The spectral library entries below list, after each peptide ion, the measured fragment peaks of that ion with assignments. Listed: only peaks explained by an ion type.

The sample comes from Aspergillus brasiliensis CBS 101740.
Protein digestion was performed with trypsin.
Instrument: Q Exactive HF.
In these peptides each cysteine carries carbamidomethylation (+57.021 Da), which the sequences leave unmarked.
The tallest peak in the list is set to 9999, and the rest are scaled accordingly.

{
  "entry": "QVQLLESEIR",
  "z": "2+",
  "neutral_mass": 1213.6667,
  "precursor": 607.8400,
  "mz_array": [84.045,86.097,101.071,175.119,200.138,210.124,211.107,228.135,288.201,339.165,504.274,598.834,633.317,746.400,859.479,970.522,987.537],
  "intensity_array": [2673,9999,4846,5698,9032,3344,3005,4069,5883,8061,3335,4719,6127,7489,7504,3198,9252],
  "ann": ["immonium E-H2O","immonium L/I","a1","y1","a2","b2-H2O","b2-NH3","b2","y2","b3-NH3","y4","precursor-H2O++","y5","y6","y7","y8-NH3","y8"]
}
Reliability: confident